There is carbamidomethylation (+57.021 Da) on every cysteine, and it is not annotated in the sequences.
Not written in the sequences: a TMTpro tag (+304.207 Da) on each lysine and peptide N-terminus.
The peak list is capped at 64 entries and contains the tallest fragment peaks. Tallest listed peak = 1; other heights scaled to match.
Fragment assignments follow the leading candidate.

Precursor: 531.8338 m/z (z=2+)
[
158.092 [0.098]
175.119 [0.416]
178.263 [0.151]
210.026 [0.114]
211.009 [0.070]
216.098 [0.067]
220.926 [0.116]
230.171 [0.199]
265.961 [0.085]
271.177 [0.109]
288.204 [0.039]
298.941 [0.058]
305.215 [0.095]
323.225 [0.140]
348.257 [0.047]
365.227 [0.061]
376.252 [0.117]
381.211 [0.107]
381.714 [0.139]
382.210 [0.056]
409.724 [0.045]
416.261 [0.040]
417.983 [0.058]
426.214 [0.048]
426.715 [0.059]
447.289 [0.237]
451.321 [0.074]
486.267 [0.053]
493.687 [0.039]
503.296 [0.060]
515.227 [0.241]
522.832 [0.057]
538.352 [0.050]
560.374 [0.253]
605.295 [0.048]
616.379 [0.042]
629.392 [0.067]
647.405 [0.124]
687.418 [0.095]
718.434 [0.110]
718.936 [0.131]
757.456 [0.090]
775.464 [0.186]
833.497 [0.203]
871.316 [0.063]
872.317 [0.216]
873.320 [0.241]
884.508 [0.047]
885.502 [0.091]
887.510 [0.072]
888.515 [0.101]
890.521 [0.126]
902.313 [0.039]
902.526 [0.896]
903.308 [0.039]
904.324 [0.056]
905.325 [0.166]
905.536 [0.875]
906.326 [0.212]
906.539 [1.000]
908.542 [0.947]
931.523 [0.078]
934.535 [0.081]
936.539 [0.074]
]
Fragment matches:
| m/z | ion |
|---|---|
| 175.119 | y1 |
| 288.204 | y2 |
| 416.261 | y3 |
| 503.296 | y4 |
| 616.379 | y5 |
| 687.418 | y6 |
| 376.252 | b1 |
| 447.289 | b2 |
| 560.374 | b3 |
| 647.405 | b4 |
| 775.464 | b5 |
| 158.092 | y1-17 |
| 271.177 | y2-17 |
| 486.267 | y4-17 |
| 629.392 | b4-18 |
| 757.456 | b5-18 |
| 348.257 | a1 |
| 522.832 | precursor-18^2 |
| 305.215 | whole tag |
First choice: AAISQLR 99%
Mods: only the fixed ones
Molecular formula: C40[13C]7H84N12[15N]2O13
Precursor error: +1.2 ppm
Explained intensity: 22%
Backbone bonds with an ion: 6 of 6
Precursor neutral mass: 1061.653 Da

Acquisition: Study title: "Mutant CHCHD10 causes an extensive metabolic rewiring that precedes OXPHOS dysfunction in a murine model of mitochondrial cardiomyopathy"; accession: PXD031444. Sample origin: Mus musculus. Recorded for this sample: material: heart. The peptides result from digestion with trypsin. Fragment spectra were generated by HCD and measured on Orbitrap Fusion Lumos.